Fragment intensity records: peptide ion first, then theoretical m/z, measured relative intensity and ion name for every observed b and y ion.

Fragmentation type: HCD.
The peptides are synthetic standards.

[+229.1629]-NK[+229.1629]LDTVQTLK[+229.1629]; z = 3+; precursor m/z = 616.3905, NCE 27
351.239: 4.0 <b2^2>
359.737: 2.0 <y4^2>
376.276: 12.0 <y1>
407.781: 8.0 <b3^2>
465.295: 100.0 <b4^2>
489.360: 9.0 <y2>
515.818: 13.0 <b5^2>
565.353: 37.0 <b6^2>
590.407: 18.0 <y3>
629.382: 37.0 <b7^2>
679.906: 11.0 <b8^2>
718.466: 16.0 <y4>
736.448: 8.0 <b9^2>
752.479: 3.0 <y9^2>
817.534: 2.0 <y5>
918.582: 23.0 <y6>
1129.698: 2.0 <b6>

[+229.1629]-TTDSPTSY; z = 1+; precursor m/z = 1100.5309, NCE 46
182.081: 8.0 <y1>
269.113: 5.0 <y2>
331.218: 47.0 <b1>
432.266: 20.0 <b2>
547.292: 100.0 <b3>
634.325: 6.0 <b4>
731.377: 1.0 <b5>

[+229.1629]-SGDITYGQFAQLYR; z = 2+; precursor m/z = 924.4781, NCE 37
175.119: 35.0 <y1>
317.202: 14.0 <b1>
338.182: 7.0 <y2>
374.224: 5.0 <b2>
451.266: 6.0 <y3>
489.251: 100.0 <b3>
579.325: 3.0 <y4>
602.335: 19.0 <b4>
650.362: 6.0 <y5>
703.382: 30.0 <b5>
797.430: 5.0 <y6>
866.446: 13.0 <b6>
923.467: 12.0 <b7>
925.489: 43.0 <y7>
982.510: 11.0 <y8>
1051.526: 21.0 <b8>
1145.574: 10.0 <y9>
1198.594: 8.0 <b9>
1246.621: 10.0 <y10>
1269.631: 5.0 <b10>
1359.706: 19.0 <y11>
1397.690: 4.0 <b11>
1474.733: 2.0 <y12>
1531.754: 4.0 <y13>
1673.837: 4.0 <b13>

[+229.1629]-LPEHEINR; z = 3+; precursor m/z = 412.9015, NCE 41
175.119: 25.0 <y1>
289.162: 8.0 <y2>
334.677: 6.0 <y5^2>
343.254: 100.0 <b1>
353.708: 7.0 <b4^2>
402.246: 25.0 <y3>
418.229: 2.0 <b5^2>
440.307: 10.0 <b2>
531.289: 32.0 <y4>
569.350: 41.0 <b3>
668.347: 7.0 <y5>
797.390: 2.0 <y6>
894.443: 2.0 <y7>

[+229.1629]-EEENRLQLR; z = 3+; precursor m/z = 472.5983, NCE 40
175.119: 100.0 <y1>
288.203: 26.0 <y2>
343.227: 5.0 <y5^2>
359.213: 36.0 <b1>
400.248: 51.0 <y6^2>
416.262: 45.0 <y3>
444.225: 43.0 <b5^2>
464.770: 13.0 <y7^2>
488.255: 57.0 <b2>
500.767: 11.0 <b6^2>
564.796: 29.0 <b7^2>
617.298: 40.0 <b3>
731.341: 17.0 <b4>

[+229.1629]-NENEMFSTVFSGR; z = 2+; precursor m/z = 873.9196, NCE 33
175.119: 66.7 <y1>
232.140: 16.7 <y2>
319.172: 16.7 <y3>
344.213: 66.7 <b1>
466.241: 33.3 <y4>
473.256: 66.7 <b2>
587.299: 16.7 <b3>
666.357: 16.7 <y6>
716.341: 100.0 <b4>
753.389: 33.3 <y7>
847.382: 100.0 <b5>
900.457: 33.3 <y8>
994.450: 33.3 <b6>
1031.498: 50.0 <y9>
1081.482: 16.7 <b7>
1160.541: 16.7 <y10>
1182.530: 33.3 <b8>
1274.583: 50.0 <y11>
1281.598: 33.3 <b9>
1403.626: 33.3 <y12>

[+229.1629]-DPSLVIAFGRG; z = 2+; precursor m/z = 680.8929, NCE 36
232.140: 2.0 <y2>
289.162: 3.0 <y3>
345.197: 87.0 <b1>
436.230: 4.0 <y4>
442.250: 2.0 <b2>
507.267: 7.0 <y5>
529.282: 5.0 <b3>
620.352: 9.0 <y6>
642.366: 19.0 <b4>
643.377: 13.0 <b10^2>
719.420: 6.0 <y7>
741.434: 35.0 <b5>
832.504: 4.0 <y8>
854.518: 12.0 <b6>
919.536: 4.0 <y9>
925.556: 14.0 <b7>
1016.589: 100.0 <y10>
1072.624: 3.0 <b8>
1129.646: 1.0 <b9>

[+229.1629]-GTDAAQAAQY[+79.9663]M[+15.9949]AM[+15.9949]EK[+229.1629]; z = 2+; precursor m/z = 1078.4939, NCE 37
287.192: 8.0 <b1>
376.276: 41.0 <y1>
388.239: 8.0 <b2>
503.266: 100.0 <b3>
505.318: 21.0 <y2>
574.303: 30.0 <b4>
645.341: 34.0 <b5>
652.354: 4.0 <y3>
723.391: 4.0 <y4>
773.399: 45.0 <b6>
844.436: 37.0 <b7>
915.473: 26.0 <b8>
1043.532: 17.0 <b9>
1286.562: 5.0 <b10>
1653.722: 2.0 <y12>

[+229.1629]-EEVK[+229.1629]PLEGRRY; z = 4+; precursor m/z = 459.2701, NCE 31
182.081: 2.0 <y1>
276.156: 100.0 <y4^2>
338.182: 2.0 <y2>
340.677: 1.0 <y5^2>
359.213: 5.0 <b1>
416.586: 1.0 <y8^3>
445.746: 9.0 <y7^2>
449.608: 11.0 <y9^3>
472.794: 79.0 <b4^2>
488.255: 28.0 <b2>
492.623: 8.0 <y10^3>
499.633: 3.0 <b9^3>
521.321: 3.0 <b5^2>
551.305: 2.0 <y4>
551.666: 2.0 <b10^3>
577.863: 17.0 <b6^2>
587.324: 6.0 <b3>
624.375: 2.0 <y8^2>
642.384: 95.0 <b7^2>
670.895: 1.0 <b8^2>
890.484: 3.0 <y7>

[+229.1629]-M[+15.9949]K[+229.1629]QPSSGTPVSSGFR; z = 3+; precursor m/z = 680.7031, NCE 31
175.119: 33.3 <y1>
431.765: 100.0 <b3^2>
646.358: 66.7 <b8^2>
749.394: 100.0 <y7>
832.452: 66.7 <y14^2>
907.463: 33.3 <y9>
994.495: 33.3 <y10>
1178.580: 100.0 <y12>

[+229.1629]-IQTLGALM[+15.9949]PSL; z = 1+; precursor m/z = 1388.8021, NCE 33
316.187: 12.0 <y3>
343.254: 21.0 <b1>
463.222: 4.0 <y4>
471.313: 29.0 <b2>
572.361: 40.0 <b3>
685.445: 46.0 <b4>
742.466: 51.0 <b5>
813.503: 100.0 <b6>
926.587: 100.0 <b7>
1073.623: 30.0 <b8>
1257.707: 2.0 <b10>

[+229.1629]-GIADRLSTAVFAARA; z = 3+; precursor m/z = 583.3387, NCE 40
287.192: 16.0 <b1>
371.724: 41.0 <b5^2>
388.230: 16.0 <y4>
400.276: 36.0 <b2>
471.313: 39.0 <b3>
522.306: 17.0 <b8^2>
535.299: 51.0 <y5>
557.825: 63.0 <b9^2>
581.838: 49.0 <y11^2>
586.340: 69.0 <b4>
607.359: 100.0 <b10^2>
634.367: 46.0 <y6>
680.893: 83.0 <b11^2>
705.404: 31.0 <y7>
716.411: 48.0 <b12^2>
751.930: 31.0 <b13^2>
806.452: 25.0 <y8>
893.484: 45.0 <y9>
1006.568: 33.0 <y10>